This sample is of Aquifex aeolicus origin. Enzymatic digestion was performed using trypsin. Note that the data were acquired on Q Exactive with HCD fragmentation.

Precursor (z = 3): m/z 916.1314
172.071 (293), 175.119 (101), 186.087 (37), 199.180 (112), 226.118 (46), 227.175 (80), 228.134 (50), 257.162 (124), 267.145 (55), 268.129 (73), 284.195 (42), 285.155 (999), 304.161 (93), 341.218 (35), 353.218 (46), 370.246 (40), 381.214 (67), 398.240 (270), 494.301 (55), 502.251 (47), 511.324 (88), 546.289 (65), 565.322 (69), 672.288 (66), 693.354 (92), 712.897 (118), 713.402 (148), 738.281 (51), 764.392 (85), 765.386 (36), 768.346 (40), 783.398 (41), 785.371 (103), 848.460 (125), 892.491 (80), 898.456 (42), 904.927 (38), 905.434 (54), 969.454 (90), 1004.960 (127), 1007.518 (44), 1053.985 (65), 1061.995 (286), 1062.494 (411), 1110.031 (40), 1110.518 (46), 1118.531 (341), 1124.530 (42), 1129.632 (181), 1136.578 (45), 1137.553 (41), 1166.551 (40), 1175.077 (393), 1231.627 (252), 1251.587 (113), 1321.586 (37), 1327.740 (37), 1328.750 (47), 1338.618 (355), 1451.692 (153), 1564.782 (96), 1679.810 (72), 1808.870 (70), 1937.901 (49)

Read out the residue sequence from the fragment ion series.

Precursor m/z = 916.1314, charge = 3+, neutral mass = 2745.372 Da.

y series, C-terminal residue first, counted from water plus a proton (19.018):
y1 175.119: +156.101 = R
y2 304.161: +129.042 = E
y4 546.289: +242.128 = tentatively E + L/I, or K + N, order unknown
y5 693.354: +147.065 = F
y6 764.392: +71.038 = A
y7 892.491: +128.099 = K
y8 1007.518: +115.027 = D
y10 1251.587: +244.069 = tentatively D + E, or M(+15.99) + P, order unknown
y11 1338.618: +87.031 = S
y12 1451.692: +113.074 = L/I
y13 1564.782: +113.090 = L/I
y14 1679.810: +115.028 = D
y15 1808.870: +129.060 = E
y16 1937.901: +129.031 = E
Taking the last y ion from MH+ leaves 808.48 = a gap of unknown composition

b fragments, read from the N-terminus, starting with one proton (1.007):
b2 172.071: +171.064 = tentatively G + N, order unknown
b3 285.155: +113.084 = L/I
b4 398.240: +113.085 = L/I
b5 511.324: +113.084 = L/I

Given the precursor mass, the b ion at 511.324 and the y ion at 1937.901 break bonds that are 298.16 apart: a gap of unknown composition

Sequence with mass gaps: [gap 171.064]LLL[gap 298.16]EEDLLS[gap 244.069]DKAF[gap 242.128]ER. L stands for leucine or isoleucine, which have the same mass.

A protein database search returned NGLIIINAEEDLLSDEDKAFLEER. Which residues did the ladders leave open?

The gap of 171.064 is NG, calculated 171.064.
The gap of 298.16 is INA, calculated 298.164.
The gap of 244.069 is DE, calculated 244.070.
The gap of 242.128 is LE, calculated 242.127.
Its calculated mass is 2745.371 Da, and the precursor gives 2745.372.

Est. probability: 99%
Ions assigned: b3 = 285.155; y18^2 iso1 = 1062.494; y20^2 = 1175.077; y11 = 1338.618; y19^2 = 1118.531; b2 = 172.071; y18^2 = 1061.995; b4 = 398.240; y21^2 = 1231.627; y12 = 1451.692; y17^2 = 1004.960; a3 = 257.162; y10 = 1251.587; internal LI-CO = 199.180; y1 = 175.119; y13 = 1564.782; y2 = 304.161; y5 = 693.354; y16^2 = 969.454; b5 = 511.324; y6 = 764.392; y7 = 892.491; internal LI = 227.175; b3-NH3 = 268.129; y14 = 1679.810; y15 = 1808.870; b4-NH3 = 381.214; y4 = 546.289; b5-NH3 = 494.301; b3-H2O = 267.145; y15^2 iso1 = 905.434; internal IN = 228.134; y16 = 1937.901; y8 = 1007.518; internal GLI = 284.195; a4 = 370.246; y19-NH3^2 = 1110.031; y20-NH3^2 = 1166.551; y15^2 = 904.927; internal NA = 186.087; y11-NH3 = 1321.586; internal IIN = 341.218